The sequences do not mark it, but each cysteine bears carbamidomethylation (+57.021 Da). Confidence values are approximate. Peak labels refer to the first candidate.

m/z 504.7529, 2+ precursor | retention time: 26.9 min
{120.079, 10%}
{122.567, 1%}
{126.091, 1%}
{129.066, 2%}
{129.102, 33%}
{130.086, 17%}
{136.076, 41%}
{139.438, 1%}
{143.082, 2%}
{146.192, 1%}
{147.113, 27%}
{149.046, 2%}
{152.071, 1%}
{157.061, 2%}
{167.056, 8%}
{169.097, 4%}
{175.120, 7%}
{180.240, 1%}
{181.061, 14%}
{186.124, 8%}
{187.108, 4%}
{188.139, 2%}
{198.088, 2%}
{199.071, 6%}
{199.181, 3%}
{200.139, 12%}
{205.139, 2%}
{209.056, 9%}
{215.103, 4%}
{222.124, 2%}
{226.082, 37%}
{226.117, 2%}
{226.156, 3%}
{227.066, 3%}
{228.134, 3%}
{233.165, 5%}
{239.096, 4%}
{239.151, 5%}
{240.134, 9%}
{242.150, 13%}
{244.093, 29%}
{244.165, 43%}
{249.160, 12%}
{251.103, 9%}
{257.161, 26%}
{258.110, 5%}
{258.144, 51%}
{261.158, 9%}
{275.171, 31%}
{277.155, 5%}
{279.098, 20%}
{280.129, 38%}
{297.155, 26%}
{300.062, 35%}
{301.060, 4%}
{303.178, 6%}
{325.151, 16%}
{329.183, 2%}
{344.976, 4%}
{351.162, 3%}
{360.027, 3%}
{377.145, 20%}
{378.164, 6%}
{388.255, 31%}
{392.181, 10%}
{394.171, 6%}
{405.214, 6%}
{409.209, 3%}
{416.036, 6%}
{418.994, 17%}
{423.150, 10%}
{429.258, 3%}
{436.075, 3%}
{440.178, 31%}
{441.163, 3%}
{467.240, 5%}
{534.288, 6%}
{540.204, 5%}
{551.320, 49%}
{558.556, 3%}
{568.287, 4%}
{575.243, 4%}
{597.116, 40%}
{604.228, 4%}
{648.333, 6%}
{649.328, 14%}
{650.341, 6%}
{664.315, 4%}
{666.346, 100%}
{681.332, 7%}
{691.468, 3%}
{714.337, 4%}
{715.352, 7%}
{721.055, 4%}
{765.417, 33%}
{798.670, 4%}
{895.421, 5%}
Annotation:
- y1 +K, 147.113
- y2 +Q, 275.171
- y3 +I, 388.255
- y4 +Y, 551.320
- y5 +D, 666.346
- y6 +V, 765.417
- b2 +EN, 244.093
- y1-H2O, 129.102
- y1-NH3, 130.086
- y2-H2O, 257.161
- y2-NH3, 258.144
- y4-NH3, 534.288
- y5-H2O, 648.333
- b2-H2O, 226.082
- b2-NH3, 227.066
- b3-H2O, 325.151
- b4-H2O, 440.178
- b4-NH3, 441.163
- b5-NH3, 604.228
- internal VD-CO, 187.108
- internal VD, 215.103
- internal IQ, 242.150
- internal YI-CO, 249.160
- internal DY-CO, 251.103
- internal YI, 277.155
- internal DY, 279.098
- internal VDY, 378.164
- internal DYI, 392.181
- internal YIQ, 405.214
- immonium Y, 136.076
Proposed sequence: ENVDYIQK
Confidence: confident, 99%
Formula: C44H69N11O16 | Theoretical neutral mass: 1007.4924 Da | Error: -1.1 ppm | Backbone bonds with an ion: 6 of 7 | Protein: Merozoite surface protein 9 (MSP9, Q8I5D2) | Organism: Plasmodium falciparum | Observed mass: 1007.491 Da | Order not shown by the fragments: E1-N2

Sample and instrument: The sample analysed here came from Plasmodium falciparum 3D7. The sample: strain: 3D7; material: schizont-stage parasites (saponin-lysed infected erythrocytes); treatment: vehicle (DMSO); time: 11 hours labelling, 34 to 45 hours post-invasion; medium: RPMI 1640 with Albumax II; extract: YnMyr-labelled proteins, neutravidin enriched. For digestion, trypsin was used. MS instrument: Q Exactive.